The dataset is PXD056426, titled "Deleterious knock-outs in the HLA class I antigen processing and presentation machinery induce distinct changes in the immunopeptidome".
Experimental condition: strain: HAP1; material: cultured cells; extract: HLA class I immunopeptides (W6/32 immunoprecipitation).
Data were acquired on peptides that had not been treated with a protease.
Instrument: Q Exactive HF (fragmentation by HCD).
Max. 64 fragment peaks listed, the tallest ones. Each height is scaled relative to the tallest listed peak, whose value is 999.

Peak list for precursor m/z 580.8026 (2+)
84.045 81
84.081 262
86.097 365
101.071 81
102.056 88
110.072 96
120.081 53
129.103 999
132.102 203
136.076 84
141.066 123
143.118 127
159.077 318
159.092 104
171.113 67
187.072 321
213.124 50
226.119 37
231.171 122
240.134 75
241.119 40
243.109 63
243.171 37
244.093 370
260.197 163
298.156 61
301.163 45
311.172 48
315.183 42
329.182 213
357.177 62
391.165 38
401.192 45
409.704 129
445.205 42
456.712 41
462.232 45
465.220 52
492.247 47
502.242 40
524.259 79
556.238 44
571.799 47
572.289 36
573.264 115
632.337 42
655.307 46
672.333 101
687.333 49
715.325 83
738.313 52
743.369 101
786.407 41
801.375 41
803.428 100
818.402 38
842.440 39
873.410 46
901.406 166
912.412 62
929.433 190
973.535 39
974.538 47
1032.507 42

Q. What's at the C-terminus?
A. Leucine or isoleucine [L/I].

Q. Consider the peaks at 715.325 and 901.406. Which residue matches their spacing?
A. A difference of 186.081 is observed; it matches tryptophan (W), residue mass 186.079.

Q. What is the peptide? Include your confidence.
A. KEQEEAWKL (very strong, 99%)

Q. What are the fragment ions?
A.
| m/z | ion |
|---|---|
| 84.045 | immonium E-H2O |
| 84.081 | immonium K-NH3 |
| 86.097 | immonium L/I |
| 101.071 | immonium Q |
| 102.056 | immonium E |
| 132.102 | y1 |
| 159.092 | immonium W |
| 240.134 | b2-H2O |
| 241.119 | b2-NH3 |
| 243.171 | y2-NH3 |
| 260.197 | y2 |
| 571.799 | parent-H2O^2 |
| 572.289 | parent-NH3^2 |
| 687.333 | a6 |
| 715.325 | b6 |
| 873.410 | a7 |
| 901.406 | b7 |
| 1032.507 | y8 |

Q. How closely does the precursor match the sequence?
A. Expected m/z 580.8009; deviation +2.8 ppm.

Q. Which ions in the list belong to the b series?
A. b6 and b7.

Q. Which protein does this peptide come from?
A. E3 ubiquitin-protein ligase TRIM68 (TRIM68, Q6AZZ1), residues 154 to 162.

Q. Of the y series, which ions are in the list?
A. y1, y2 and y8.